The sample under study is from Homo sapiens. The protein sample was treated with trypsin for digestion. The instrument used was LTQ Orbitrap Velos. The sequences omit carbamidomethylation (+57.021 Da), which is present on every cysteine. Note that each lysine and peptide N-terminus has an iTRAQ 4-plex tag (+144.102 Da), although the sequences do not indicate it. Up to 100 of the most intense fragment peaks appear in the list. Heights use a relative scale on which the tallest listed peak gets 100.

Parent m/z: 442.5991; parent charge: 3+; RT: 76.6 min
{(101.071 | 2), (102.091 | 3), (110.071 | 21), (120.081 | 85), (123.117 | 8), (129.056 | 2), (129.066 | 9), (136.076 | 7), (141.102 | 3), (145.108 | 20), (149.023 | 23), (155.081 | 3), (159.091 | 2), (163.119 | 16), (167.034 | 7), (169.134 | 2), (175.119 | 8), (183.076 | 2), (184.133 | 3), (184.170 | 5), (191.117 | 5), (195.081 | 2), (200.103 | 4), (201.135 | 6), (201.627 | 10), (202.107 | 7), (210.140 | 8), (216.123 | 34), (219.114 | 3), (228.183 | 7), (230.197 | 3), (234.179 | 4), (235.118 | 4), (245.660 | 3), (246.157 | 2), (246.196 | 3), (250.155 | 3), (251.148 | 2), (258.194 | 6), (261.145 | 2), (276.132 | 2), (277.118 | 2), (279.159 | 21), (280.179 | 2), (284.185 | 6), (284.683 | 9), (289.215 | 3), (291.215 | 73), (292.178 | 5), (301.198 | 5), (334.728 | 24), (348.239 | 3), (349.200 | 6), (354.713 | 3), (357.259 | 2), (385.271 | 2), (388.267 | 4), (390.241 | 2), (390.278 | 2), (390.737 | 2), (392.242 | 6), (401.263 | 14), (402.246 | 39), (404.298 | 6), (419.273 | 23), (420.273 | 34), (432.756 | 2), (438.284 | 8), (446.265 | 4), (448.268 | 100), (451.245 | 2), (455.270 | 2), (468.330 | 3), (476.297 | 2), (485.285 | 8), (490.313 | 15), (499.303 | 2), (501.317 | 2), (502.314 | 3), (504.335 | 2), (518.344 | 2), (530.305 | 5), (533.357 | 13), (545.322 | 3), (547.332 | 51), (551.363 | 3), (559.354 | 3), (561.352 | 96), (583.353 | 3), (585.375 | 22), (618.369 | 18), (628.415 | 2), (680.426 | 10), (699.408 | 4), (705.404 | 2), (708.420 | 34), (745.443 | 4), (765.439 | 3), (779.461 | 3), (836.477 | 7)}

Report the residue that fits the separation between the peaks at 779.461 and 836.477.
The step is 57.016; glycine (G) has residue mass 57.021 and matches it.

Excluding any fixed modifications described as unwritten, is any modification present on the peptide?
No, none to report.

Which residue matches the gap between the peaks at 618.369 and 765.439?
gap=147.070; residue=phenylalanine (F); residue mass=147.068

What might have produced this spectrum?
FGVIFAGAQK (confidence 0.99)

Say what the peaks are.
291.215 y1; 419.273 y2; 210.140 y2++; 490.313 y3; 245.660 y3++; 547.332 y4; 618.369 y5; 765.439 y6; 292.178 b1; 349.200 b2; 448.268 b3; 561.352 b4; 708.420 b5; 779.461 b6; 836.477 b7; 401.263 y2-H2O; 402.246 y2-NH3; 201.627 y2-NH3++; 530.305 y4-NH3; 420.273 a3; 533.357 a4; 680.426 a5; 129.066 int. AG; 191.117 int. FA-CO; 200.103 int. AQ; 219.114 int. FA; 276.132 int. FAG; 101.071 imm. Q; 120.081 imm. F; 145.108 intact tag

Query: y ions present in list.
y1, y2, y3, y4, y5 and y6.

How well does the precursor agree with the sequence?
Computed m/z 442.5988, giving +0.6 ppm error.

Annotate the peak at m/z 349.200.
At m/z 349.200: b2, corresponding to the first 2 residues (FG), charge 1+.

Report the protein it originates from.
Phosphoserine aminotransferase (PSAT1, Q9Y617), residues 191 to 200.